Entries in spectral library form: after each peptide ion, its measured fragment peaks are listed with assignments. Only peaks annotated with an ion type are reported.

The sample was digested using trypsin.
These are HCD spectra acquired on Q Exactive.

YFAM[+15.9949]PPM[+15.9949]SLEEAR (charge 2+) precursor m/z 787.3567
120.0810	8 F immonium,
136.0758	16 Y immonium,
175.1192	9 y1,
219.0798	15 AM[+15.9949] internal,
246.1558	10 y2,
283.1439	24 a2,
311.1389	29 b2,
366.1476	9 FAM[+15.9949] internal,
375.2003	5 y3,
382.1767	63 b3,
465.2119	4 b4-CH4SO,
474.7265	9 y8²⁺,
491.2539	16 y9-CH4SO²⁺,
523.2531	90 y9²⁺,
529.2114	25 b4,
564.7705	5 y10-CH4SO²⁺,
596.7706	12 y10²⁺,
632.2954	4 y11²⁺,
704.3607	5 y6,
755.3525	15 precursor-CH4SO²⁺,
884.4479	6 y8-CH4SO,
948.4436	15 y8,
981.5002	45 y9-CH4SO,
1045.4984	100 y9,
1128.5420	4 y10-CH4SO,
1192.5366	4 y10,
1199.5729	6 y11-CH4SO,
1263.5657	8 y11
Chance of being right: 0.99